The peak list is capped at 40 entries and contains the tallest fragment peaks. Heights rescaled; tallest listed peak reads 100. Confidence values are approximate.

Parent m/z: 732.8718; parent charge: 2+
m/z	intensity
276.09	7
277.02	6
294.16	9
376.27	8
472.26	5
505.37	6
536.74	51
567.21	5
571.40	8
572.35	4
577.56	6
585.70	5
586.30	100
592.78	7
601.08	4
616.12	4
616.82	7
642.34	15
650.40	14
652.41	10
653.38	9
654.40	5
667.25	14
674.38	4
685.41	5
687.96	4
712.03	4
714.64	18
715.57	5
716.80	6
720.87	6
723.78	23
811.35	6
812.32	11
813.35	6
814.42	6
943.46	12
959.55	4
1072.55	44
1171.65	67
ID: (tmt)-DIINEEEVQF
Probability: 0.99
Other possibilities: nothing close
PTMs: a TMT 6/10/11-plex tag on the N-terminus
Theoretical neutral mass: 1463.7347 Da
Error: -3.8 ppm
Explained intensity: 37%
Backbone bonds with an ion: 6 of 9
Species: Rattus norvegicus
Precursor neutral mass: 1463.729 Da
Termini: one end was not made by the enzyme
Ion assignments: y2 294.16, b3 571.40, b4 685.41, b5 814.42, b6 943.46, b7 1072.55, b8 1171.65, y2-H2O 276.09, y3-NH3 376.27, y4-NH3 505.37, prec-H2O^2 723.78, b3+i 572.35

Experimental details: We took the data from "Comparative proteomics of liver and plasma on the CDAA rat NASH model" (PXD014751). Sample species: Rattus norvegicus. Recorded for this sample: strain: Han Wistar (RjHan:WI); time: 12 weeks on diet; diet: CDAA and CSAA animals mixed in one TMT plex. The digesting enzyme was trypsin. Measured on Orbitrap Fusion Lumos (CID). Fragment masses are of low resolution, good to about 0.5 m/z.